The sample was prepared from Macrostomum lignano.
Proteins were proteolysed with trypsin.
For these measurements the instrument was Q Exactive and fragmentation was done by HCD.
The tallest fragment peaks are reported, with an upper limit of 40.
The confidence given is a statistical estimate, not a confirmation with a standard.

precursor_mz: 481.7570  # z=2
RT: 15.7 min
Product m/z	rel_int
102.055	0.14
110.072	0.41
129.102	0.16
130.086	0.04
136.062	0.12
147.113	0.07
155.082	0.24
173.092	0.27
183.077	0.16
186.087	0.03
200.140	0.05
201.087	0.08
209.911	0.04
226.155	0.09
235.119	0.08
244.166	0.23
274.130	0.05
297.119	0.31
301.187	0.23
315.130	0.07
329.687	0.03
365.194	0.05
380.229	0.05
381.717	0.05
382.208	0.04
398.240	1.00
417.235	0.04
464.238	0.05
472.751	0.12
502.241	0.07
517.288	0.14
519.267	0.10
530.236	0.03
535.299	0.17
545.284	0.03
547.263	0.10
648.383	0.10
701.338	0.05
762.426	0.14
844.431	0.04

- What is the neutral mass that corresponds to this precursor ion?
  First m/z − 1.00728, then × 2: 961.499 Da.

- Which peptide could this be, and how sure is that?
  1. EANLHPGPK: 99%

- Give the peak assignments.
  {"147.113": "y1", "244.166": "y2", "301.187": "y3", "398.240": "y4", "535.299": "y5", "648.383": "y6", "762.426": "y7", "381.717": "y7 2+", "417.235": "y8 2+", "201.087": "b2", "315.130": "b3", "129.102": "y1-H2O", "130.086": "y1-NH3", "226.155": "y2-H2O", "380.229": "y4-H2O", "183.077": "b2-H2O", "297.119": "b3-H2O", "547.263": "b5-H2O", "701.338": "b7-H2O", "102.055": "a1", "173.092": "a2", "472.751": "prec-H2O 2+", "155.082": "int. PG", "186.087": "int. AN", "235.119": "int. HP", "365.194": "int. NLH", "110.072": "immonium H"}

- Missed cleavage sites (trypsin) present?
  There are none.